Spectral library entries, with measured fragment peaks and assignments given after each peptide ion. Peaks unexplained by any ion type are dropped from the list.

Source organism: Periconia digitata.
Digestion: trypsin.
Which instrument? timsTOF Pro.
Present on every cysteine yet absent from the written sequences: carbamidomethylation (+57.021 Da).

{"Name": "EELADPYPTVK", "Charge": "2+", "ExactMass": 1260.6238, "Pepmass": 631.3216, "mz_values": [231.10,354.16,372.17,426.27,444.28,540.23,607.34,704.39,819.42,890.46,915.40,1003.54], "intensity_values": [3.6,13.5,5.4,2.2,24.9,6.7,3.3,100.0,77.8,62.0,1.5,37.8], "ann": ["a2+","b3-H2O+","b3+","y4-H2O+","y4+","b5-H2O+","y5+","y6+","y7+","y8+","b8+","y9+"]}
Chance of being right: 99%